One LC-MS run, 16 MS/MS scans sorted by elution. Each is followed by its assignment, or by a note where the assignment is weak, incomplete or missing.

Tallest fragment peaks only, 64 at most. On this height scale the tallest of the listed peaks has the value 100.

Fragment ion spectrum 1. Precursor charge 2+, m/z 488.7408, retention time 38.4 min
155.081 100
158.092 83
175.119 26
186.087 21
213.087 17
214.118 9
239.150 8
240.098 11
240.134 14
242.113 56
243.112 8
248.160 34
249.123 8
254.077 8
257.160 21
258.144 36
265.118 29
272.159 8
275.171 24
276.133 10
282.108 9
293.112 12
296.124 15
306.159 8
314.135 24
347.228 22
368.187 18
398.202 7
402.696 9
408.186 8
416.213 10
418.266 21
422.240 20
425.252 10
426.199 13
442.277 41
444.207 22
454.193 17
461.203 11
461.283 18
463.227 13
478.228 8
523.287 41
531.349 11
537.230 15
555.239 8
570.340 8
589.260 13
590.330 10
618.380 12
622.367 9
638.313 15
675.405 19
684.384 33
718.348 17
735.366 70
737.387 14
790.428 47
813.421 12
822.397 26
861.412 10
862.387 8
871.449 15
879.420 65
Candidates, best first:
1. PGSPDTFQK, 99%
Fragment annotation:
b2	155.081
int(PD)	213.087
a3	214.118
b3	242.113
int(TF)	249.123
y2-H2O	257.160
y2-NH3	258.144
y2	275.171
int(FQ)	276.133
int(PDT-H2O)	296.124
int(PDT)	314.135
y6++	368.187
y7-H2O++	402.696
y3	422.240
a5	426.199
b5	454.193
int(PDTF)	461.203
y4	523.287
b6-H2O	537.230
b6	555.239
int(PDTFQ)	589.260
y5	638.313
y6	735.366
y7	822.397
y8-H2O	861.412
y8-NH3	862.387
y8	879.420

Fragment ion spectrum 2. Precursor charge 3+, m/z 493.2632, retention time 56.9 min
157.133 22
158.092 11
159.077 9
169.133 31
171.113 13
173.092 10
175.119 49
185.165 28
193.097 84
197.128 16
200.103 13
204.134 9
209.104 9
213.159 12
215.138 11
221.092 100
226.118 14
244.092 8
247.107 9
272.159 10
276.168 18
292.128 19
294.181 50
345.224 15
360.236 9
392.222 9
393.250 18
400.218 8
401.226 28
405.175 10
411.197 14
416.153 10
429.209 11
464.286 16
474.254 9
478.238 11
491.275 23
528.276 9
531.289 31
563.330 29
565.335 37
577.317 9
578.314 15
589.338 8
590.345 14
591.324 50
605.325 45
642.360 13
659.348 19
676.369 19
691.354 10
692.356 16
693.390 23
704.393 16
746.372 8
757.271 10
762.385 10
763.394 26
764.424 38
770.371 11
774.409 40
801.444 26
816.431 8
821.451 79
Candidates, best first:
1. YRASLPQQGEGLR with an M+3 precursor, 98%
Fragment annotation:
y1-NH3	158.092
y1	175.119
y3	345.224
b4	478.238
y5	531.289
a5	563.330
y11++	578.314
b5	591.324
y6	659.348
b7	816.431

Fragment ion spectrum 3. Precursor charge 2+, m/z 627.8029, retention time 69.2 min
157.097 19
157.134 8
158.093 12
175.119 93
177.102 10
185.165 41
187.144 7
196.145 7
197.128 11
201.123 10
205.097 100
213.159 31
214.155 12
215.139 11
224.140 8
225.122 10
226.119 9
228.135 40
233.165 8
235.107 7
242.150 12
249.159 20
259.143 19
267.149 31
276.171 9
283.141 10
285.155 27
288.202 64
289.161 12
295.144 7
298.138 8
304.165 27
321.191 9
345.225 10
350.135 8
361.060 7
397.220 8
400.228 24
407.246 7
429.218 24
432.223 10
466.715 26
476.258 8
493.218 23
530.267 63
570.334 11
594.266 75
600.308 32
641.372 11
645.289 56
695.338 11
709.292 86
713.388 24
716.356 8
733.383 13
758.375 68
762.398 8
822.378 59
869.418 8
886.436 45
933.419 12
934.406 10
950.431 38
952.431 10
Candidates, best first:
1. FGVQLDTGM(ox)NR with an M+1 precursor, 99%
Fragment annotation:
y1-NH3	158.093
y1	175.119
a2	177.102
b2	205.097
a3	276.171
int(GVQ)	285.155
y2	289.161
b3	304.165
y4-CH4SO	429.218
b4	432.223
y8-H2O++	466.715
y4	493.218
y5-CH4SO	530.267
y5	594.266
y6-CH4SO	645.289
y6	709.292
y7-CH4SO	758.375
y7	822.378
y8-CH4SO	886.436
y8	950.431

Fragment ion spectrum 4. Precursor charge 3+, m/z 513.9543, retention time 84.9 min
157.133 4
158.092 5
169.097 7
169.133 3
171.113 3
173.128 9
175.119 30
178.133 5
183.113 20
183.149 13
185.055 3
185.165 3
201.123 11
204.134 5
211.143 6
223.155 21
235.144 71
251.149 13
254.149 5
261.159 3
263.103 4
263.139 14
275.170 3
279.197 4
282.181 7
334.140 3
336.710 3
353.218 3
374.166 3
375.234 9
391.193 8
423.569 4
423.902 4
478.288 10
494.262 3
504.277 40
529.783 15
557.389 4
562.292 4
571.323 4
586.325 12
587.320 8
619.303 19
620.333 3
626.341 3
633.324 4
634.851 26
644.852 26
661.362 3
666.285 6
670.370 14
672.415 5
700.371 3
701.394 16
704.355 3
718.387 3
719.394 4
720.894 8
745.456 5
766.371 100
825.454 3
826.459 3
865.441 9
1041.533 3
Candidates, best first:
1. HLFADIVRPDLSR with an M+1 precursor, 99%
Fragment annotation:
y1-NH3	158.092
y1	175.119
a2	223.155
b2	251.149
int(FAD)	334.140
y3	375.234
y8++	478.288
y10++	571.323
y5	587.320
y11++	644.852
y12++	701.394
y7-NH3	825.454
y7-NH3 M+1	826.459

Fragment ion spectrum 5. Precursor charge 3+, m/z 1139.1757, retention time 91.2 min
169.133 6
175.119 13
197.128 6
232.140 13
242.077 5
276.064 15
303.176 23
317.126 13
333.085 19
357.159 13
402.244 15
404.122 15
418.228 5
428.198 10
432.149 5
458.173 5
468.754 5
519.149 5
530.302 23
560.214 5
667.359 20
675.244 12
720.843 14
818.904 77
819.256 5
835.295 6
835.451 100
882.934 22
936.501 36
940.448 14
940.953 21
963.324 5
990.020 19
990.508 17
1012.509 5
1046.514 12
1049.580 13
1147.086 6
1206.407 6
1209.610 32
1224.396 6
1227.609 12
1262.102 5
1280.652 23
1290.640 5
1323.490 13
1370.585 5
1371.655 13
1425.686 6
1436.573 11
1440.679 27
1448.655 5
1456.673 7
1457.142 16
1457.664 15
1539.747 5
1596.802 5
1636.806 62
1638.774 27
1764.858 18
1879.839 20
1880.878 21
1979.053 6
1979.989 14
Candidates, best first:
1. VGC(cam)DAGDC(cam)GAC(cam)TVLVDGAPVC(cam)AC(cam)LTPAHQVAGR with an M+1 precursor, 99%
Fragment annotation:
int(PV-CO)	169.133
y1	175.119
int(PV)	197.128
y2	232.140
int(C(cam)D)	276.064
y3	303.176
b3	317.126
int(GC(cam)D)	333.085
int(PVC(cam))	357.159
y4	402.244
int(GC(cam)DA)	404.122
y8++	418.228
int(APVC(cam))	428.198
b4	432.149
y9++	468.754
y5	530.302
b6	560.214
y6	667.359
b7	675.244
y13++	720.843
y15++	818.904
y8	835.451
y17++	882.934
y9	936.501
y18++	940.448
y18++ M+1	940.953
b10	963.324
y20++	1046.514
y10	1049.580
b12-H2O	1206.407
y11	1209.610
b12	1224.396
y24++	1262.102
y12	1280.652
y25++	1290.640
b13	1323.490
b14	1436.573
y13	1440.679
y28++	1456.673
y14	1539.747
y15	1636.806
y17	1764.858

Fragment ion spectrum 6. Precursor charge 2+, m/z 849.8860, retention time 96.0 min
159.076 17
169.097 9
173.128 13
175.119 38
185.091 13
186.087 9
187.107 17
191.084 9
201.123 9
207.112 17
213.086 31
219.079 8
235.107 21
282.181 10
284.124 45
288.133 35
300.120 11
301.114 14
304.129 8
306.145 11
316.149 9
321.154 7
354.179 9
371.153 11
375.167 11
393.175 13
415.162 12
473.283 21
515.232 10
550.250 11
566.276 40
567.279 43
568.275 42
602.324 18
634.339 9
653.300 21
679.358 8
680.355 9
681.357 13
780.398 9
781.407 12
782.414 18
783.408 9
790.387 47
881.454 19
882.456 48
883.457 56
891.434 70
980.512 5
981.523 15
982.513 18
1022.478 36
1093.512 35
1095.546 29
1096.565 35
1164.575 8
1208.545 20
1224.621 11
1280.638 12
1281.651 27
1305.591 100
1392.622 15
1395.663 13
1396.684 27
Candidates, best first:
1. ASFSPDAMTGMEANLR with an M+1 precursor, 99%
Fragment annotation:
b2	159.076
y1	175.119
int(PDA)	284.124
b3-H2O	288.133
int(SPD)	300.120
b3	306.145
int(SPDA)	371.153
b4-H2O	375.167
b4	393.175
int(PDAM)	415.162
y4	473.283
y5	602.324
y12++	653.300
y7	790.387
y8	891.434
y9	1022.478
y10	1093.512
y11	1208.545
y12	1305.591
y13	1392.622

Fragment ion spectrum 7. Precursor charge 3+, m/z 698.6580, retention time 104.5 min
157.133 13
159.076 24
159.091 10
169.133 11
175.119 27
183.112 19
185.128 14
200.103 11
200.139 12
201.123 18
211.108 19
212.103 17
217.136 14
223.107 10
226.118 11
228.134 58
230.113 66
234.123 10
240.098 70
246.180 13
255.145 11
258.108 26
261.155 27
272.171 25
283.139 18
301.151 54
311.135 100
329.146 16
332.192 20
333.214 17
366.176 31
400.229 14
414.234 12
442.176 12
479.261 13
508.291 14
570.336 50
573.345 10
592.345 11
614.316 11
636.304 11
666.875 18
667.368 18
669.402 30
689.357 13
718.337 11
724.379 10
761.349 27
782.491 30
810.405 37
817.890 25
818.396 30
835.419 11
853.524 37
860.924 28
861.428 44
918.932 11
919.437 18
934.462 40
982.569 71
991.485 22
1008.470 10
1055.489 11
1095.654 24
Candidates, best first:
1. EQAMLSYTQNAQDLFANK, carrying a sodium ion in place of a proton (+21.982 Da) at an undetermined site, 90%
Fragment annotation:
a2	230.113
b2-H2O	240.098
b2	258.108
y2	261.155
a3	301.151
b3-H2O	311.135
b3	329.146
y3	332.192
b4-H2O	442.176
y4	479.261
y5	592.345
y11++	636.304
y13++	761.349
y14++	817.890
y14++ M+1	818.396
y16++	918.932
y16++ M+1	919.437

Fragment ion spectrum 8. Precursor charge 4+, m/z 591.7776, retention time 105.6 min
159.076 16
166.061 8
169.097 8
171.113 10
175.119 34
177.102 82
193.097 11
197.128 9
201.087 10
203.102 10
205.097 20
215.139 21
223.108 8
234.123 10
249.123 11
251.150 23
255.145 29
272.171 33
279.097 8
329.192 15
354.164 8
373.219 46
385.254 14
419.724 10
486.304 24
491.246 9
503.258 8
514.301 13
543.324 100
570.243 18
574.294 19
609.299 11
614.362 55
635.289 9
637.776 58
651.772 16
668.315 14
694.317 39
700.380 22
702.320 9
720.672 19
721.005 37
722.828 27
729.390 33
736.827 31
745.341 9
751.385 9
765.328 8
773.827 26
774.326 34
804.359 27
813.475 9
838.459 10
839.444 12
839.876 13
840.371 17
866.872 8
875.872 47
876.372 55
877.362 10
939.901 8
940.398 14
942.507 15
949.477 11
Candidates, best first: no peptide assigned

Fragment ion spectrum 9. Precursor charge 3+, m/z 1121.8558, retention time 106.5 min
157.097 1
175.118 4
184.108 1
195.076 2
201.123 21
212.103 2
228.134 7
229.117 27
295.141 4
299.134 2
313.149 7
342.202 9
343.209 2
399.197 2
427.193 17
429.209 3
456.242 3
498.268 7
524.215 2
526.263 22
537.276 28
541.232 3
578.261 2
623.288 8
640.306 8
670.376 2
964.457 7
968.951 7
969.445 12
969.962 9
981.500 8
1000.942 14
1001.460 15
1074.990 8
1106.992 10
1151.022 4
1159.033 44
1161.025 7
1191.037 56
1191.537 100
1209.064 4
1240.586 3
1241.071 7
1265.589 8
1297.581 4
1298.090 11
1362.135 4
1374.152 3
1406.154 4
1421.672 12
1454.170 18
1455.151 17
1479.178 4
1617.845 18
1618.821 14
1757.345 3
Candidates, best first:
1. DLINPSQNVPAPDMGTGEREM(ox)AWIADQYAR with an M+2 precursor, 55%
2. DLINPSQNVPAPDM(ox)GTGEREMAWIADQYAR with an M+2 precursor, 25%
3. DLINPSQN(deam)VPAPDMGTGEREM(ox)AWIADQYAR with an M+1 precursor, 5%
Fragment annotation for the leading candidate:
y1	175.118
a2	201.123
b2	229.117
int(PSQ-H2O)	295.141
int(NPS)	299.134
int(PSQ)	313.149
b3	342.202
int(NPSQ)	427.193
int(SQNV)	429.209
b4	456.242
int(PSQNV)	526.263
y4	537.276
b9-NH3	964.457
y17-CH4SO++	968.951
y17-CH4SO++ M+1	969.445
b9	981.500
y17++	1000.942
y19-CH4SO++	1074.990
y19++	1106.992
y21-CH4SO++	1159.033
y21++	1191.037
y21++ M+1	1191.537
y10	1240.586
y23-CH4SO++	1265.589
y23++	1297.581
y23++ M+1	1298.090

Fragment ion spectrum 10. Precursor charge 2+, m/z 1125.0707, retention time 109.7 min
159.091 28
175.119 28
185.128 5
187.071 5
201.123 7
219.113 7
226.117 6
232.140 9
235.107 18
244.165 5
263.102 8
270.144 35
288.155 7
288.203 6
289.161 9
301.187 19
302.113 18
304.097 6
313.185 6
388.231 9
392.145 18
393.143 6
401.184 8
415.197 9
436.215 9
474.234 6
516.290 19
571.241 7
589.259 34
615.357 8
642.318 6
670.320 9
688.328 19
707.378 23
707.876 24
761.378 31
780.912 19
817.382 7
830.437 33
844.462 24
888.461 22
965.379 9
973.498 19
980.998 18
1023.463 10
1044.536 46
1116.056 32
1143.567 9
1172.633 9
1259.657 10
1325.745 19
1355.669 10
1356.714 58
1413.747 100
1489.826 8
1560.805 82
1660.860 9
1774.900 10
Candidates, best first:
1. SSIWDVFGPSKAEQTVQVNR with an M+1 precursor, 99%
Fragment annotation:
imm W	159.091
y1	175.119
int(SI)	201.123
b3-H2O	270.144
b3	288.155
y2	289.161
int(WD)	302.113
int(PSK)	313.185
y3	388.231
int(WDV)	401.184
int(IWD)	415.197
b4	474.234
y4	516.290
b5-H2O	571.241
b5	589.259
y5	615.357
b6-H2O	670.320
b6	688.328
y13++	707.378
y13++ M+1	707.876
y14++	780.912
b15++	817.382
y15++	830.437
y7	844.462
y8	973.498
y17++	980.998
y9	1044.536
precursor-NH3++	1116.056
y10	1172.633
y11	1259.657
y12	1356.714
y13	1413.747
y14	1560.805
y16	1774.900

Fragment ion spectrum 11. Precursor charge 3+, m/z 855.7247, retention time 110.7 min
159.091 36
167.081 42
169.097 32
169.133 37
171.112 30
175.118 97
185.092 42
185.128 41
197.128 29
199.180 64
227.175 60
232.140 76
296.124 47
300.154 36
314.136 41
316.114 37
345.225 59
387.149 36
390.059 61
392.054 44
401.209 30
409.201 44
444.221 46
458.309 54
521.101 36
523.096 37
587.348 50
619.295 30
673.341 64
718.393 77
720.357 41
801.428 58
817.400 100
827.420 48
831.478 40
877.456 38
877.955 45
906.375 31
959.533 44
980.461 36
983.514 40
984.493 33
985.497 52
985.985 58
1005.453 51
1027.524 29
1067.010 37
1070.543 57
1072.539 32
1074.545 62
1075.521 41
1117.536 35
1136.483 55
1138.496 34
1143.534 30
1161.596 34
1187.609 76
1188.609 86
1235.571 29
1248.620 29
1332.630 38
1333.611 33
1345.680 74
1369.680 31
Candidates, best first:
1. AEDLMM(ox)QAPSEPSSDQLMELGLR with an M+1 precursor, 50%
2. AEDLM(ox)MQAPSEPSSDQLMELGLR with an M+1 precursor, 45%
Fragment annotation for the leading candidate:
y1	175.118
int(PSE-H2O)	296.124
int(ELG)	300.154
int(PSE)	314.136
b3	316.114
y3	345.225
int(PSSD)	387.149
y4	458.309
y5	587.348
y12++	673.341
y6	718.393
y7	831.478
b8	906.375
y8	959.533
y10	1161.596
y11	1248.620
y12	1345.680

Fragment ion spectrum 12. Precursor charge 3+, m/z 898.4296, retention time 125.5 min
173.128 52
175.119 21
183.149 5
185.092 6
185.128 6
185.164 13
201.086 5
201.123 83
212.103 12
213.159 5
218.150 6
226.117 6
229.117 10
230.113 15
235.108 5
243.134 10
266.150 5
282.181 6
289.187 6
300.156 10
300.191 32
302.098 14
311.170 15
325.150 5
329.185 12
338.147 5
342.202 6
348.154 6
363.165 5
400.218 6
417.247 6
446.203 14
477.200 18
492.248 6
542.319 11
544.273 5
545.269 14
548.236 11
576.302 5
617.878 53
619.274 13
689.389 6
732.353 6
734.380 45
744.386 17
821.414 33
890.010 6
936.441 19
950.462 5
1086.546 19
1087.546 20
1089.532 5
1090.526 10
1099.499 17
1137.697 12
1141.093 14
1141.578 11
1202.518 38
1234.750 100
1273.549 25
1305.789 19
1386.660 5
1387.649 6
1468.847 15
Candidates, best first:
1. TVVIEFPSYEAALACYDSPGYQAAK, 99%
Fragment annotation:
a2	173.128
b2	201.123
y2	218.150
b3-H2O	282.181
y3	289.187
b3	300.191
int(VIE)	342.202
int(PSY)	348.154
int(YQA)	363.165
y4-NH3	400.218
y4	417.247
int(PGYQ)	446.203
int(PSYE)	477.200
b5	542.319
int(PSYEA)	548.236
int(PSYEAA)	619.274
b6	689.389
y7	734.380
y8	821.414
y9	936.441
y10	1099.499
y11	1202.518
y12	1273.549

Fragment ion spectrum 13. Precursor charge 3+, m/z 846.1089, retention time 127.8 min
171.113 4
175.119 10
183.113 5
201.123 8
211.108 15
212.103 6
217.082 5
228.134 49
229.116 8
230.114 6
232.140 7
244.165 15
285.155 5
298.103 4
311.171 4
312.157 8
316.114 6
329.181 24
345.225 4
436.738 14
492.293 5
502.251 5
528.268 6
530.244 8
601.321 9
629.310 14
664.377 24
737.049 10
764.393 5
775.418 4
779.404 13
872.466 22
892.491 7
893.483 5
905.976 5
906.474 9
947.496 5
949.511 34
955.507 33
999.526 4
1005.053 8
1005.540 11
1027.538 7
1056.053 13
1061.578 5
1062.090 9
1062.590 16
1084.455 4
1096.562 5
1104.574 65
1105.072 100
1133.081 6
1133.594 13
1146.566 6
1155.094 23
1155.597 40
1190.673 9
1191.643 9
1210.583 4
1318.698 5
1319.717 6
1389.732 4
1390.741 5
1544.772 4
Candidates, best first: unknown

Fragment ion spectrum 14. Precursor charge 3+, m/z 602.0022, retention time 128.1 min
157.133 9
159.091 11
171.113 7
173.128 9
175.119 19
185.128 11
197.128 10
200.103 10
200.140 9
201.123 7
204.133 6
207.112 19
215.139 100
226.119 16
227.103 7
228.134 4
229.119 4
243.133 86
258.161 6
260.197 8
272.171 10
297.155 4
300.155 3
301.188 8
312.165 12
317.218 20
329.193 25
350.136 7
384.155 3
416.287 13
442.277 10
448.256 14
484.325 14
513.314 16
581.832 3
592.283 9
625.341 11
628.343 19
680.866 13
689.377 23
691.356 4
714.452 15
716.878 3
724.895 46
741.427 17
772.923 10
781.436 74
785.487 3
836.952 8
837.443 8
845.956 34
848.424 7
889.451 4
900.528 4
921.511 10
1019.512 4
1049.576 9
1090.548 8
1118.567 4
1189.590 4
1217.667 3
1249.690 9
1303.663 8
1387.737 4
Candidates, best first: not identified

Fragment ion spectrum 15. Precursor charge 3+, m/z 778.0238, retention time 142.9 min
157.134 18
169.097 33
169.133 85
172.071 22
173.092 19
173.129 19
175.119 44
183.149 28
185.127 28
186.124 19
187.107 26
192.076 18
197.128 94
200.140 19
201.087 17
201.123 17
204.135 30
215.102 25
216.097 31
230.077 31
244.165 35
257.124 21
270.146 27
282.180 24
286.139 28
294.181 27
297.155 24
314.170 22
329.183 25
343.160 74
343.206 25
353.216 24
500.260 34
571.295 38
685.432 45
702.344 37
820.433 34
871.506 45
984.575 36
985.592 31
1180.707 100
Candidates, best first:
1. ALMAEAGYADGFSITMMAPNNR with an M+1 precursor, 60%
Fragment annotation:
a2	157.134
y1	175.119
b2	185.127
y6-NH3++	343.160
y4	500.260
y5	571.295
y6	702.344

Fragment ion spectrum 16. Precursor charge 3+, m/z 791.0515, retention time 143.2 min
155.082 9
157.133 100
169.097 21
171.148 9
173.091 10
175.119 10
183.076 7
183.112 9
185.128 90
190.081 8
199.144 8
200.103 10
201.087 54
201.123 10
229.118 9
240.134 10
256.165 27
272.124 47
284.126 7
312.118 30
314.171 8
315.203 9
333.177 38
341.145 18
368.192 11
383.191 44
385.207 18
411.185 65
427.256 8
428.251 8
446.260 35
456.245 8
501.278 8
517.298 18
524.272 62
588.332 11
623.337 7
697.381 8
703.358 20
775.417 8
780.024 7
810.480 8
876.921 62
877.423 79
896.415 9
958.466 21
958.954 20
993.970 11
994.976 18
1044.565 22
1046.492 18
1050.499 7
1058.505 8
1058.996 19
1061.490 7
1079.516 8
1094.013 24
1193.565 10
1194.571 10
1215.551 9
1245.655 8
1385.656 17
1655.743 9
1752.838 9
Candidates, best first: unassigned

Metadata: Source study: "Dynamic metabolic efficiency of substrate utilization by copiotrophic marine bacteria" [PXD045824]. The study's record names Alteromonas macleodii and Ruegeria pomeroyi DSS-3. The sample: strain: DSS-3; material: cells; medium: acetate. Protease: trypsin. Instrument of acquisition: Orbitrap Fusion.